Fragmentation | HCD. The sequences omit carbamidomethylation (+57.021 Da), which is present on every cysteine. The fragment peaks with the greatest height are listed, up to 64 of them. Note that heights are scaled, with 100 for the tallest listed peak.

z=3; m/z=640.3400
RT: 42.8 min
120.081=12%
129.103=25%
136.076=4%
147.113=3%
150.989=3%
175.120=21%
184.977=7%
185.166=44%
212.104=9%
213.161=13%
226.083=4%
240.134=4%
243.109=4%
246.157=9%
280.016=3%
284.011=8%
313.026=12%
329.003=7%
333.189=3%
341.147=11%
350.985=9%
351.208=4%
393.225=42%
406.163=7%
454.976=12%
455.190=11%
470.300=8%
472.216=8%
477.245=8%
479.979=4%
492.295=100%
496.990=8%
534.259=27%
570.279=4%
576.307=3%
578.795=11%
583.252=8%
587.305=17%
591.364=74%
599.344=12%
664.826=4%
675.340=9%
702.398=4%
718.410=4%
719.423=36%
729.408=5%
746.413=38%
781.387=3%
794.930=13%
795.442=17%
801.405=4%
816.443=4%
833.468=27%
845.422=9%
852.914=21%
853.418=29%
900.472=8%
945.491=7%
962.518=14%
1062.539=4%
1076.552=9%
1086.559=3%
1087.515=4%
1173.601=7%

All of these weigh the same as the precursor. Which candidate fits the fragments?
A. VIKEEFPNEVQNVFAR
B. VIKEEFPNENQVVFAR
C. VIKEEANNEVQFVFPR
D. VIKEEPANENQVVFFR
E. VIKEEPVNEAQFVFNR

Choose B, VIKEEFPNENQVVFAR.

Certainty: firm, 99%
Matched peaks: imm. F = 120.08 | y1 = 175.12 | a2 = 185.17 | internal-PN = 212.10 | b2 = 213.16 | internal-NQ = 243.11 | y2 = 246.16 | internal-PNE = 341.15 | y3 = 393.23 | internal-EEF = 406.16 | internal-PNEN = 455.19 | b4 = 470.30 | y4 = 492.30 | internal-KEEF = 534.26 | y10-NH3 2+ = 578.80 | internal-PNENQ = 583.25 | y10 2+ = 587.31 | y5 = 591.36 | b5 = 599.34 | b11 2+ = 664.83 | y6-NH3 = 702.40 | y6 = 719.42 | b6 = 746.41 | y7-NH3 = 816.44 | y7 = 833.47 | y14-NH3 2+ = 845.42 | y8-NH3 = 945.49 | y8 = 962.52 | y9 = 1076.55 | b9 = 1086.56 | y10 = 1173.60